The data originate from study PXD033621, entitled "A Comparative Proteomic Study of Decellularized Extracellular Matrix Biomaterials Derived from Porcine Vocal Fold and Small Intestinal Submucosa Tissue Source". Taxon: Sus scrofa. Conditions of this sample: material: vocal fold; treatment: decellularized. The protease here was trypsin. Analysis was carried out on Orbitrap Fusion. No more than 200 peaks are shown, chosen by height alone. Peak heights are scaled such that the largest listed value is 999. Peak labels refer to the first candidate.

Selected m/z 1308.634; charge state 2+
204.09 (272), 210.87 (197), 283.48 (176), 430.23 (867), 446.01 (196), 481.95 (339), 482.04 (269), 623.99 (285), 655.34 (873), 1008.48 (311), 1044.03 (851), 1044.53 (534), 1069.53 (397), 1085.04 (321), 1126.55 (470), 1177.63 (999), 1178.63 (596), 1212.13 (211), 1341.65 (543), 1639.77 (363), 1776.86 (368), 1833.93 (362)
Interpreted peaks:
430.23 → y4
655.34 → y7 +PGA
1069.53 → y11
1126.55 → y12 +G
1341.65 → y15 +GSA
1776.86 → y20
1833.93 → y21 +G
1044.03 → y24++ +GPV
1008.48 → b12
1085.04 → y25-NH3++
1044.53 → y24++ isotope
Proposed sequence: GNDGSVGPVGPAGPIGSAGPP[Oxidation]GFPGAP[Oxidation]GP[Oxidation]K (unlikely)
Neutral mass: 2615.253 Da